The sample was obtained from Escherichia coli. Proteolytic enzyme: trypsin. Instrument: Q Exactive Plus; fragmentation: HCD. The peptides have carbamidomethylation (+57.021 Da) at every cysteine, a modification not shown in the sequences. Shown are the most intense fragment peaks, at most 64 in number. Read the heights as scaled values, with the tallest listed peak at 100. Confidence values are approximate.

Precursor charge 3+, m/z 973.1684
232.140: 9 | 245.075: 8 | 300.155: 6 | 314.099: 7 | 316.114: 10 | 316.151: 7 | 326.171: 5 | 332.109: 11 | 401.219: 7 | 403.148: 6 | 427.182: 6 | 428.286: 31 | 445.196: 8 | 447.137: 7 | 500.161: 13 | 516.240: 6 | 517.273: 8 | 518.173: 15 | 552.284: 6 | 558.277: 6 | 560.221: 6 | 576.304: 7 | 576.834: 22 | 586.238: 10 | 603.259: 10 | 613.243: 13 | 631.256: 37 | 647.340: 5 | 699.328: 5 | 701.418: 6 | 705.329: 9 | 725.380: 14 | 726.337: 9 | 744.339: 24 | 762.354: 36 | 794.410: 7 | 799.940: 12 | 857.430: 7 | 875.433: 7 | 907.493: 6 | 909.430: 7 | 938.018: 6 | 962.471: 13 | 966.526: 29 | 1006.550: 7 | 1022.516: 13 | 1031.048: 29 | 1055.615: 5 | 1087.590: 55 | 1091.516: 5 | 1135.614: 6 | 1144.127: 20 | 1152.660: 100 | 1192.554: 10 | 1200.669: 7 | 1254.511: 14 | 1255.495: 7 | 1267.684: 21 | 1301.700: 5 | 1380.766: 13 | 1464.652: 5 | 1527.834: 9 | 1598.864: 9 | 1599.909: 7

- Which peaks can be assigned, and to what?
  y4 428.286, y7 +TTA 701.418, y10 +PKE 1055.615, y11 +P 1152.660, y11++ 576.834, y12 +D 1267.684, y13 +L 1380.766, y14 +F 1527.834, y15 +A 1598.864, y15++ 799.940, y17++ +YI 938.018, y18++ +G 966.526, y19++ +E 1031.048, y20++ +L 1087.590, y21++ +I 1144.127, y22++ +L 1200.669, y24++ +SD 1301.700, b3 +ADE 316.114, b4 +S 403.148, b5 +D 518.173, b6 +L 631.256, b7 +I 744.339, b8 +L 857.430, b5-H2O 500.161, b6-H2O 613.243, b7-H2O 726.337, a6 603.259, internal-DE 245.075, internal-LEG 300.155, internal-DES-H2O 314.099, internal-SDL 316.151, internal-LDP 326.171, internal-DES 332.109, internal-DESD 447.137

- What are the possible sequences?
  ADESDLILEGYIAFLDPPKETTAPALK
Conf.: high

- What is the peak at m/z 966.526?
  The peak at m/z 966.526 comes from y18++, that is, the last 18 residues (GYIAFLDPPKETTAPALK), charge 2+.

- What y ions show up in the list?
  y4, y7, y10, y11, y12, y13, y14, y15, y17, y18, y19, y20, y21, y22 and y24.

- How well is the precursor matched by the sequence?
  The expected m/z is 973.1742, making the error -6.0 ppm.